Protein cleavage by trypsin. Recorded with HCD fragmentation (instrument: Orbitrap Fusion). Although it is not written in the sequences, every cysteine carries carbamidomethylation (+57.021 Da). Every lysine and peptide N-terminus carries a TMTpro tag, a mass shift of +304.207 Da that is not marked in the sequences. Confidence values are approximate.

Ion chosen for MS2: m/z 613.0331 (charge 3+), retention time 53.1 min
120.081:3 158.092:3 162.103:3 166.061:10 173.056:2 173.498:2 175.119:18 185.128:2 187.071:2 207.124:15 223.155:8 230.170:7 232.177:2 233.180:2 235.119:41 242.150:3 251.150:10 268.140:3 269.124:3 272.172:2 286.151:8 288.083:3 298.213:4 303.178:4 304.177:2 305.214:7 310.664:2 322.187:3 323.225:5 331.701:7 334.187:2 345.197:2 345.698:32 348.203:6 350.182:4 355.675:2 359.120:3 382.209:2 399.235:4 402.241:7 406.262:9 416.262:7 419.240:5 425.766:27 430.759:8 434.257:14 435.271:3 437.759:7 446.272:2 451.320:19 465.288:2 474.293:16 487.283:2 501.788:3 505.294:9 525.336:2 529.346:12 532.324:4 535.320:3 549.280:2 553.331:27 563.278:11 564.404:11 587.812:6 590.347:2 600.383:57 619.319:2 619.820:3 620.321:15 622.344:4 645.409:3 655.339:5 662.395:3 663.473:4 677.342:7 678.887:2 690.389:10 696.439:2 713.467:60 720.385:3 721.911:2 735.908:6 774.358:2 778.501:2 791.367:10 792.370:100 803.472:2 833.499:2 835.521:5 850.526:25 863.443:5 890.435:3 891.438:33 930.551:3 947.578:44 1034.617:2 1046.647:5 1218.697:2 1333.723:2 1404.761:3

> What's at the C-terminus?
K, that is, lysine.

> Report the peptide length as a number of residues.
The peptide is 11 residues long.

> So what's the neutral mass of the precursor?
That works out to 1836.077 Da: (m/z − 1.00728) × 3.

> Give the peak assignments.
Imm-F	120.081
tag ion	305.214
b3++	345.698
b4++	402.241
b1	406.262
b5++	437.759
y1	451.320
b6++	501.788
a2	525.336
b2-H2O	535.320
b2	553.331
y2	564.404
b8++	587.812
a3	662.395
y3	663.473
b3	690.389
y4	778.501
b4	803.472
y5	835.521
y7	1034.617

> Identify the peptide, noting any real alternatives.
TFHLAQGDVLK
Assignment confidence: almost certain, 99%

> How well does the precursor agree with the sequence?
Calculated m/z: 613.0324; error: +1.1 ppm.

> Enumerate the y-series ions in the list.
y1, y2, y3, y4, y5 and y7.

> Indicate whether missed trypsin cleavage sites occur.
Count: 0.